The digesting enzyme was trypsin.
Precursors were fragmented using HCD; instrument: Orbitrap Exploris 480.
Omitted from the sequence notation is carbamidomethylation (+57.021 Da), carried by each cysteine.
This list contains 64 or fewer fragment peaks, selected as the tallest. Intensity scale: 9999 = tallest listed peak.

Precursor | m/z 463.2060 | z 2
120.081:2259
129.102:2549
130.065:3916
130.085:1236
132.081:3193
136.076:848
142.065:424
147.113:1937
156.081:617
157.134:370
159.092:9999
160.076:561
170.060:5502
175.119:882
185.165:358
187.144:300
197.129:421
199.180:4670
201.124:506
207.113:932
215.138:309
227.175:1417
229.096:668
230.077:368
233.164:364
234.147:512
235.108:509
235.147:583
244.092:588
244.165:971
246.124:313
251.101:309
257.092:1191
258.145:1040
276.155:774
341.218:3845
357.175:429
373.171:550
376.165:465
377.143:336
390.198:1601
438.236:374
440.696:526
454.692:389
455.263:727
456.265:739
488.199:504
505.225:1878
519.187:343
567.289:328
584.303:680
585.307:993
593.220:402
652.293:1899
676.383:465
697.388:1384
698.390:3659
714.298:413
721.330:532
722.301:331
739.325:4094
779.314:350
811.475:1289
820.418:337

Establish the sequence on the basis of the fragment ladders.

Taking the precursor at m/z 463.2060 with its charge of 2+, we get a neutral mass of 924.397 Da.

y series (read from the C-terminus; start 19.018, water plus a proton):
y1 147.113: +128.095 = K
y2 276.155: +129.042 = E
y3 390.198: +114.043 = N
y4 505.225: +115.027 = D
y5 652.293: +147.068 = F
y6 739.325: +87.032 = S
From the final y ion to the whole peptide (MH+): 186.08 = W

The matching peptide is WSFDNEK; 924.398 Da is its calculated mass.

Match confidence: near certain, 99%
Annotated peaks: 120.081 imm. F, 129.102 y1-H2O, 130.085 y1-NH3, 147.113 y1, 159.092 imm. W, 246.124 a2, 258.145 y2-H2O, 276.155 y2, 373.171 y3-NH3, 377.143 FDN internal, 390.198 y3, 454.692 precursor-NH3²⁺, 488.199 y4-NH3, 505.225 y4, 652.293 y5, 722.301 y6-NH3, 739.325 y6